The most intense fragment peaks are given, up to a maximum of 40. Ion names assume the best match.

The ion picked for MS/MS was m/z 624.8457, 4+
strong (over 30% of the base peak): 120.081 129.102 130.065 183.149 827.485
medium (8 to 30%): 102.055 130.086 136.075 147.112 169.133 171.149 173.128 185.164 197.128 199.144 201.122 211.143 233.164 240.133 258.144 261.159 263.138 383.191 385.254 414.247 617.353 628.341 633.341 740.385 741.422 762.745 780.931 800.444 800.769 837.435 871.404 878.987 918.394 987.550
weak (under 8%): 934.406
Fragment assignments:
147.11: y(1)
617.35: y(5)
827.49: y(7)
414.25: y(7)²⁺
780.93: y(13)²⁺
878.99: y(15)²⁺
762.75: y(20)³⁺
800.44: y(21)³⁺
211.14: b(2)
383.19: b(4)
740.39: b(7)
837.44: b(8)
633.34: b(12)²⁺
129.10: y(1)-H2O
130.09: y(1)-NH3
258.14: y(2)-H2O
183.15: a(2)
169.13: internal PV-CO
173.13: internal VT-CO
197.13: internal PV
201.12: internal VT
102.06: E immonium
120.08: F immonium
Likeliest peptide: PLGDTQKPVTLDFEKPLVELEK
Confidence in the match: fairly high, 90%
Modifications: none | Precursor error: +0.6 ppm | Share of listed intensity explained: 66% | Bond coverage: 10 of 21 | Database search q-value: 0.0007

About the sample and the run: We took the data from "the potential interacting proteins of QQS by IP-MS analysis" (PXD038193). In terms of species, the sample is from Arabidopsis thaliana. Recorded for this sample: material: anthers; time: flower stage 12-15; genotype: QQS overexpression (35S:QQS-Flag); extract: anti-FLAG immunoprecipitation. Digestion enzyme: trypsin. Fragmentation: HCD; instrument: LTQ.